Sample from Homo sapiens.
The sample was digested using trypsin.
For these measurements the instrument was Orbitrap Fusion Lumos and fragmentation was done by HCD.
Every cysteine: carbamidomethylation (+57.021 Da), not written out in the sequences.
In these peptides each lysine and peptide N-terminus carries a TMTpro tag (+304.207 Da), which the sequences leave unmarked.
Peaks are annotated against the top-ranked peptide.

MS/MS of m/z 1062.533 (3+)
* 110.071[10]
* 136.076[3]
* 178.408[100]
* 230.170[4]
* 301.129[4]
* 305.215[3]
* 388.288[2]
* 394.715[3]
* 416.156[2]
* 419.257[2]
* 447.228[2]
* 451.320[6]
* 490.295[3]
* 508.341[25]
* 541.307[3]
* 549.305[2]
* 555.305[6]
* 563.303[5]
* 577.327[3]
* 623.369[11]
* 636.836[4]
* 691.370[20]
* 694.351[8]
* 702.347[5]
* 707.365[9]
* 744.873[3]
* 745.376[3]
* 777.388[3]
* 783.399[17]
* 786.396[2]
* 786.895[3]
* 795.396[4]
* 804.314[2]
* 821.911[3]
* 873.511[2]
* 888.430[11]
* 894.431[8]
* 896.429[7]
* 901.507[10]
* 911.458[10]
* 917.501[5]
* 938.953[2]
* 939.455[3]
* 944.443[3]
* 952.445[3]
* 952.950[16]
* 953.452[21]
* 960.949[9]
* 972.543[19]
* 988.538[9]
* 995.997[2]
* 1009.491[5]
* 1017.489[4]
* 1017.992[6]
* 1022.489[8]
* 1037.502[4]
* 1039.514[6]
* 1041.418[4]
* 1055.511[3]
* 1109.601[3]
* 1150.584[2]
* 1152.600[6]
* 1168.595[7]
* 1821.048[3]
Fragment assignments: none
Best candidate: unidentified
Neutral mass: 3184.577 Da